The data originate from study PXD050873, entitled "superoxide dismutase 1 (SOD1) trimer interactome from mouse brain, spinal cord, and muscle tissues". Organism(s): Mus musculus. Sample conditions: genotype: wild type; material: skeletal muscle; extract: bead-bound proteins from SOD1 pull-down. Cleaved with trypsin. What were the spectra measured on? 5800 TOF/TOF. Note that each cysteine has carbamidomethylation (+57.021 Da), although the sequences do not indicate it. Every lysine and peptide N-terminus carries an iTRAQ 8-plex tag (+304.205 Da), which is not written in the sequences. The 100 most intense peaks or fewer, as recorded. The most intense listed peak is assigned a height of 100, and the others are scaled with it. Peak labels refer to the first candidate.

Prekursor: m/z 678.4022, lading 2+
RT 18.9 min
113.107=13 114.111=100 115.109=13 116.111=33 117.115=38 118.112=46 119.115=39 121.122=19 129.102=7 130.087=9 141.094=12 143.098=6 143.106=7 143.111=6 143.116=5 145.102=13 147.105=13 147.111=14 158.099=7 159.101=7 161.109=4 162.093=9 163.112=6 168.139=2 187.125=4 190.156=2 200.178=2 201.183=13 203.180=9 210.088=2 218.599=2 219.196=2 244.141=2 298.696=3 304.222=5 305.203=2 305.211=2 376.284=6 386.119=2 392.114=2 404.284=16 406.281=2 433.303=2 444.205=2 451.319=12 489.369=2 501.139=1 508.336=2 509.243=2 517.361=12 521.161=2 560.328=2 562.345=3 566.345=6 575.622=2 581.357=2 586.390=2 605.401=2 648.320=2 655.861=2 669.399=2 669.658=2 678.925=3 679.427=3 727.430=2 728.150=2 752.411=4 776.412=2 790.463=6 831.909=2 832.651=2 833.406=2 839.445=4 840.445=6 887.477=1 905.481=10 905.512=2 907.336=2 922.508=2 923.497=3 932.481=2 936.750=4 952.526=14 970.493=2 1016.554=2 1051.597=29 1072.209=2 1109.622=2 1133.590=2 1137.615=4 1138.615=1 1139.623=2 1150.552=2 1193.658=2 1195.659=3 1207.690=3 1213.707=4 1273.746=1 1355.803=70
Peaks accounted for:
ion	m/z
tag reporter	114.11
prec	1355.80
tag reporter	118.11
tag reporter	119.12
tag reporter	117.12
tag reporter	116.11
tag reporter	121.12
b1	404.28
y6	952.53
tag reporter	113.11
tag reporter	115.11
b2	517.36
y1	451.32
b6	905.48
y2	566.35
b5	790.46
a1	376.28
y5	839.45
y4	752.41
b3-18	586.39
prec-18^2	669.40
a2	489.37
cleaved tag	305.21
b6-18	887.48
Hits:
1. VLSGEDK - probable
Modifications: only the fixed ones
Theoretical neutral mass: 1354.7918 Da
Precursor mass error: -1.4 ppm
Explained intensity: 61%
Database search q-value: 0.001
Observed mass: 1354.790 Da